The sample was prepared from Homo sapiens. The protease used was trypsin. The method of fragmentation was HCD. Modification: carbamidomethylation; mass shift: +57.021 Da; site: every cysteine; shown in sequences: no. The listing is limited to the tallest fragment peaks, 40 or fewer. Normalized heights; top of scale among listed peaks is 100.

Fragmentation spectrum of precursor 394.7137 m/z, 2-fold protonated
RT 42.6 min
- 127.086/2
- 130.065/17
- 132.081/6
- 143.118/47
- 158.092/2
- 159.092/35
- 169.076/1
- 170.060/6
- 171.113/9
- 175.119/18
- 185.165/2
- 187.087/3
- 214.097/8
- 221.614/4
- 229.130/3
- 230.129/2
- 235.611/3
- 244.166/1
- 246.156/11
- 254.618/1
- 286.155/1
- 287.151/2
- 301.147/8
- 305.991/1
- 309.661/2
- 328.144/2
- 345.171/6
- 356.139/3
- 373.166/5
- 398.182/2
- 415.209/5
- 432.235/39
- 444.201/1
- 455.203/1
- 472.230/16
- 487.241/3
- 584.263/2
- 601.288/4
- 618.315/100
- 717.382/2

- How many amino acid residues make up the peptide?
  It contains 6 residues.

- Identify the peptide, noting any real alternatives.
  AVWWAR
Confidence: almost certain
Other contenders: none in contention

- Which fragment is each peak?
  175.119 [y1] | 246.156 [y2] | 432.235 [y3] | 618.315 [y4] | 309.661 [y4²⁺] | 717.382 [y5] | 171.113 [b2] | 158.092 [y1-NH3] | 229.130 [y2-NH3] | 415.209 [y3-NH3] | 601.288 [y4-NH3] | 301.147 [y4-NH3²⁺] | 143.118 [a2] | 286.155 [internal VW] | 345.171 [internal WW-CO] | 373.166 [internal WW] | 444.201 [internal WWA] | 159.092 [imm. W]

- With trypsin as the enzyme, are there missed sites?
  The peptide contains none.